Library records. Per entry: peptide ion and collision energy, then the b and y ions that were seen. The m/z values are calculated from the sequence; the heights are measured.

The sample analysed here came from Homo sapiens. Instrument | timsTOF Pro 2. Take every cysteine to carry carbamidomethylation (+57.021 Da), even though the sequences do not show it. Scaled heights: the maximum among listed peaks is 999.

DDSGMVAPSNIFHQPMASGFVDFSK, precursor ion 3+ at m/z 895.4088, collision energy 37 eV
381.2133/748 y3
496.2402/357 y4
506.1552/965 b5
605.2236/541 b6
676.2607/642 b7
686.3035/793 b13++
742.3770/290 y6
799.3770/854 y14++
957.4677/402 y9
1004.9829/999 y18++
1040.5015/737 y19++
1087.4724/352 b11
1090.0356/871 y20++
1155.5559/402 y21++
1184.0667/56 y22++
1185.5609/424 y11
1227.5826/357 y23++
1450.6783/430 y13

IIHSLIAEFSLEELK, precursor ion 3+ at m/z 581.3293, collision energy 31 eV
260.1969/999 y2
364.2343/740 b3
451.2664/691 b4
518.2820/865 y4
564.3504/373 b5
631.3661/720 y5
677.4344/671 b6
718.3981/497 y6
748.4716/507 b7
865.4666/308 y7
877.5142/412 b8
994.5092/403 y8
1065.5463/259 y9

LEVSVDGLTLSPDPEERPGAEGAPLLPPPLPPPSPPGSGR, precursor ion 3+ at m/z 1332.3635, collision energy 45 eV
570.2994/833 y6
628.3433/874 y13++
643.3297/425 b6
676.8697/358 y14++
754.3842/616 y8
948.4897/999 y10
1027.5670/649 b10
1114.5990/682 b11
1322.1792/974 b26++
1352.7321/458 y14
1484.7618/949 y30++

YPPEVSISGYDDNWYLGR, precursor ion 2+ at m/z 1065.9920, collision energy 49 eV
345.2245/914 y3
487.2187/402 b4
586.2872/341 b5
694.3671/969 y5
786.4033/999 b7
923.4370/299 y7
1038.4640/512 y8